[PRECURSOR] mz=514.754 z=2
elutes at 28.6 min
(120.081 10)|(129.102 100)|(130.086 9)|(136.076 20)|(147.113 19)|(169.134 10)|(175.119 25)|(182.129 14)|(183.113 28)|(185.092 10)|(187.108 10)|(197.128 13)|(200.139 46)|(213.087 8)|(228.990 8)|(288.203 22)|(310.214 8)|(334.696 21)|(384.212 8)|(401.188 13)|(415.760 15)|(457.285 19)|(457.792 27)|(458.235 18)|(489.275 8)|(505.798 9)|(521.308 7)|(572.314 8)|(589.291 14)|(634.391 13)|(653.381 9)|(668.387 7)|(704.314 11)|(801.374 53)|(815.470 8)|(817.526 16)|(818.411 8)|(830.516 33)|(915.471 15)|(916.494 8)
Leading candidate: QVPDADDLR, 99%
Mods: none
Elemental formula: C42H69N13O17
Monoisotopic mass: 1027.4934 Da
Share of listed intensity explained: 26%
Backbone bonds with an ion: 5 of 8
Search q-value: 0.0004
Neutral mass: 1027.493 Da
Order taken from the database: Q1-V2, A5-D7
Labelled peaks: 175.119 = y1; 288.203 = y2; 589.291 = y5; 704.314 = y6; 801.374 = y7; 401.188 = y7²⁺; 200.139 = a2

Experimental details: Recorded for this sample: organism: Metallosphaera javensis and Candidatus Micrarchaeota ARM-1; material: whole cells; treatment: co-culture with symbiont ARM-1. The peptides result from digestion with trypsin. Fragmentation: HCD; instrument: Orbitrap Exploris 480.